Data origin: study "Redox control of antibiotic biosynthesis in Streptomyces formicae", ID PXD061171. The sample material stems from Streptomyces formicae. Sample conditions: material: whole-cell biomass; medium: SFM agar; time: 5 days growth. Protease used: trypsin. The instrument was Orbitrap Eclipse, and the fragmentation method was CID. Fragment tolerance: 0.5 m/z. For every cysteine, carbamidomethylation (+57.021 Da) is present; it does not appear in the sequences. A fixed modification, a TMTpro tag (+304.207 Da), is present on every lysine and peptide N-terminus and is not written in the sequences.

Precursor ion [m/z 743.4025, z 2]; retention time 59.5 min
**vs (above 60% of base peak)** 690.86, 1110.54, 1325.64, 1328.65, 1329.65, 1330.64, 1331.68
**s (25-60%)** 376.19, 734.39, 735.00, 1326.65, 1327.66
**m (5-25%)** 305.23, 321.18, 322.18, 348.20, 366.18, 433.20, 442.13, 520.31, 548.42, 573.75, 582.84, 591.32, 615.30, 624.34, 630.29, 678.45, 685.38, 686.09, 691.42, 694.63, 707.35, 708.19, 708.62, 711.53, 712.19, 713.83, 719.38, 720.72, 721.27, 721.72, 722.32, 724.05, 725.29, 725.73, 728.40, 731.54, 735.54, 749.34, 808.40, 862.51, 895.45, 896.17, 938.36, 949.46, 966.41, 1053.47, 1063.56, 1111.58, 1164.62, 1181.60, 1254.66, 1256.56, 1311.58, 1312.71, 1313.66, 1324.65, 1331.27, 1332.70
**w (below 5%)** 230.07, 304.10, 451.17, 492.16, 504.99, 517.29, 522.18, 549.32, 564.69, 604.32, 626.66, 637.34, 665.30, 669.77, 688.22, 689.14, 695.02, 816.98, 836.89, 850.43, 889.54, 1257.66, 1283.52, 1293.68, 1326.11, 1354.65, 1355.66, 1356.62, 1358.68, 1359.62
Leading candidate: AGSASALSNTFR (confidence 0.99)
Modified residues: only the fixed ones
Chemical formula: C57[13C]7H105N17[15N]2O21
Precursor mass error: -0.2 ppm
Intensity explained: 25%
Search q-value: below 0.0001
Protein: Membrane protein (KY5_2253c, A0A291Q6B6)
Precursor neutral mass: 1484.790 Da
Order not fixed by the main ion series: S8-N9
Assigned peaks:
304.10 → y2-H2O+
305.23 → y2-NH3+
322.18 → y2+
348.20 → a1+
376.19 → b1+
433.20 → b2+
520.31 → b3+
591.32 → b4+
624.34 → y5+
678.45 → b5+
719.38 → y6-H2O+
734.39 → precursor-H2O++
749.34 → b6+
808.40 → y7+
862.51 → b7+
895.45 → y8+
949.46 → b8+ or y9-NH3+
966.41 → y9+
1053.47 → y10+
1063.56 → b9+
1110.54 → y11+
1111.58 → y11+ M+1
1164.62 → b10+
1293.68 → b11-H2O+
1311.58 → b11+
1312.71 → b11+ M+1